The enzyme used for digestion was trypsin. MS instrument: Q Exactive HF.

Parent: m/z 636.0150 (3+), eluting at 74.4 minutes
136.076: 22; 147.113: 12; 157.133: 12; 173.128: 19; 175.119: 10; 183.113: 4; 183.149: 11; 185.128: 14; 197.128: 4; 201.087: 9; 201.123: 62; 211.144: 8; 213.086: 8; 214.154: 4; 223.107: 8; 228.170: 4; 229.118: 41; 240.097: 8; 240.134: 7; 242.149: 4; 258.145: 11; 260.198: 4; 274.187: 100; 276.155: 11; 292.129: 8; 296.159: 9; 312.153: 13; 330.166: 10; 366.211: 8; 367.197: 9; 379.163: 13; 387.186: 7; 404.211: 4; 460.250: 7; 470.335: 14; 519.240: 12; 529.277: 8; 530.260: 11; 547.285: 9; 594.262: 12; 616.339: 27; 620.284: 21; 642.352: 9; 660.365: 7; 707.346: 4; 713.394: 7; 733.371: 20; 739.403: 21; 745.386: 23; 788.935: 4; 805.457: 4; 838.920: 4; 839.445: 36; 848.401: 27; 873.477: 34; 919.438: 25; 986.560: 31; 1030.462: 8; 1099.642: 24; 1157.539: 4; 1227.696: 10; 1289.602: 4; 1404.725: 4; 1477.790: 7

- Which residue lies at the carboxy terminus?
  R (arginine).

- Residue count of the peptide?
  A total of 17 residues.

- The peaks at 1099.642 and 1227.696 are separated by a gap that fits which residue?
  gap=128.054; residue=glutamine (Q); residue mass=128.059

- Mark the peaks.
  175.119 [y1 +R], 274.187 [y2 +V], 460.250 [y4 +AD], 616.339 [y6 +GV], 745.386 [y7 +E], 873.477 [y8 +K], 986.560 [y9 +L], 1099.642 [y10 +L], 1227.696 [y11 +Q], 1477.790 [y13 +SY], 739.403 [y13²⁺], 788.935 [y14²⁺ +V], 229.118 [b2 +VE], 330.166 [b3 +T], 312.153 [b3-H2O], 201.123 [a2], 240.134 [int. KE-H2O], 258.145 [int. KE], 292.129 [int. YQ], 379.163 [int. SYQ], 136.076 [imm Y]

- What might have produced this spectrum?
  1. VETVSYQLLKEGVADVR (high)
Apparently also in the isolation window: QIAAYLAEQADLTDQEK (3+), giving 147.113 [y1], 242.149 [b2], 276.155 [y2], 404.211 [y3], 519.240 [y4], 547.285 [b5], 620.284 [y5], 660.365 [b6], 733.371 [y6], 848.401 [y7], 919.438 [y8]